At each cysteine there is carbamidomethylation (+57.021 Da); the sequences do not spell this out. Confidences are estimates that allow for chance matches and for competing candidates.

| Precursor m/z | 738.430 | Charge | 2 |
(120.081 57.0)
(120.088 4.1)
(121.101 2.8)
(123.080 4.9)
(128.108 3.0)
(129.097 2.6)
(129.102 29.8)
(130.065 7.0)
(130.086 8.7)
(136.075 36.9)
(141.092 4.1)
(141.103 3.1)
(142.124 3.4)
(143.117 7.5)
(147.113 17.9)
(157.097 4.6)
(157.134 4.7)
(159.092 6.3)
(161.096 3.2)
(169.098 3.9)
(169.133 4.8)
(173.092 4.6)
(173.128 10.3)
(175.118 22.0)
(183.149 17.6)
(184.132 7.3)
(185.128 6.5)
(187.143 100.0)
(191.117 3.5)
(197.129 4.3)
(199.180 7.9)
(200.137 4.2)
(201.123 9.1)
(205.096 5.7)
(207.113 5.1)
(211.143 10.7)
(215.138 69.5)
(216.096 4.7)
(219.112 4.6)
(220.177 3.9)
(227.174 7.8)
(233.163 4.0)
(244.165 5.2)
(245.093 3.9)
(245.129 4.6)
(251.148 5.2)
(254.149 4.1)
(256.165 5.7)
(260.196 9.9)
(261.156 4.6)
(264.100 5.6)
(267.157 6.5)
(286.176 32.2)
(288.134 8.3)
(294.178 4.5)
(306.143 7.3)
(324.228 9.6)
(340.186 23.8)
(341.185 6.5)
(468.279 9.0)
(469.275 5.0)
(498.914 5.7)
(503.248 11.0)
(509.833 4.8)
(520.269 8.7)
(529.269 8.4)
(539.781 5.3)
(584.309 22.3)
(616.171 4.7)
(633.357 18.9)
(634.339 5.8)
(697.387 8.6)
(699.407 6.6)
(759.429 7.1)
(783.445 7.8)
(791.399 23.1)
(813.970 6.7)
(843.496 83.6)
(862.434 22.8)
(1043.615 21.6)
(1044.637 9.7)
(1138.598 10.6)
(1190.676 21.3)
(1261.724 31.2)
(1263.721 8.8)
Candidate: TLAFSIPILMQ(+0.98)LK (99%)
Modifications: deamidation on Q11; Share of listed intensity explained: 62%; Cleavages seen: 8 of 12; From protein: Probable ATP-dependent RNA helicase DDX52 (DDX52, Q9Y2R4); Position in protein: 216-228; Taxon: Homo sapiens; Measured neutral mass: 1474.845 Da
Peak annotations: 120.081 is imm F, 129.102 is y1-H2O, 130.086 is y1-NH3, 147.113 is y1, 157.134 is internal-LA-CO, 173.128 is internal-SI-CO, 183.149 is internal-IP-CO, 185.128 is internal-LA, 187.143 is a2, 191.117 is internal-AF-CO, 197.129 is b2-H2O, 199.180 is internal-IL-CO, 201.123 is internal-SI, 211.143 is internal-IP, 215.138 is b2, 219.112 is internal-AF, 227.174 is internal-IL, 245.129 is internal-LM, 260.196 is y2, 286.176 is b3, 288.134 is internal-AFS-H2O, 306.143 is internal-AFS, 324.228 is internal-IPI, 503.248 is y4-NH3, 520.269 is b5, 584.309 is internal-PILMQ(+0.98), 633.357 is b6, 843.496 is b8, 1043.615 is y9, 1190.676 is y10, 1261.724 is y11

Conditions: Origin (species): Homo sapiens. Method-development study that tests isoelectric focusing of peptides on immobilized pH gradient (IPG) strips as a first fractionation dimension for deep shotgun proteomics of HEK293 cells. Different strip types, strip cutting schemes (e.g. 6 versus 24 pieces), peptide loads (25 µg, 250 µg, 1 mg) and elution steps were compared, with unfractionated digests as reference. Sample conditions: run type: fraction series; strain: HEK293; material: cells; dose: 1 mg peptide; fraction: 06. Peptides were produced with trypsin as the protease. Frag. method: HCD.